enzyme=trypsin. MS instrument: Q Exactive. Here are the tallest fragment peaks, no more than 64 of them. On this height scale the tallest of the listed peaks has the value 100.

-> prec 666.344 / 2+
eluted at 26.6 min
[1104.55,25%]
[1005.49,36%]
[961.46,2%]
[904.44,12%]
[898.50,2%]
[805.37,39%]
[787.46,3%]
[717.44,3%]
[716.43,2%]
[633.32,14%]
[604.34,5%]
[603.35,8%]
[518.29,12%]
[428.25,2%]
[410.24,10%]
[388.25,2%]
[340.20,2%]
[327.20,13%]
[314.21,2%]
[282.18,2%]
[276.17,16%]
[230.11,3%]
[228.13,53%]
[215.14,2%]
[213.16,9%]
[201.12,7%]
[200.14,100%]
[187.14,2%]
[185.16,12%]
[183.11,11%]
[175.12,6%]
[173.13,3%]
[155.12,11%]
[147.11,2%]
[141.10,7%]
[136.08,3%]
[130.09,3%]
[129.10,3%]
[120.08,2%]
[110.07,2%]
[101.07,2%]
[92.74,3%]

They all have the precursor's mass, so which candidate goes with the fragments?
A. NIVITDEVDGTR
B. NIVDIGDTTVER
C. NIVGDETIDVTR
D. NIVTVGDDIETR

D, which is NIVTVGDDIETR. Matches among the b and y ions: 6 for A, 5 for B, 7 for C and 11 for D.

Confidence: 99%
Peak labels: 173.13: int. VT-CO | 175.12: y1 | 183.11: int. VT-H2O | 185.16: int. IV-CO | 200.14: a2 | 201.12: int. VT | 213.16: int. IV | 228.13: b2 | 276.17: y2 | 314.21: int. IVT | 327.20: b3 | 410.24: b4-H2O | 428.25: b4 | 518.29: y4 | 633.32: y5 | 805.37: y7 | 904.44: y8 | 1005.49: y9 | 1104.55: y10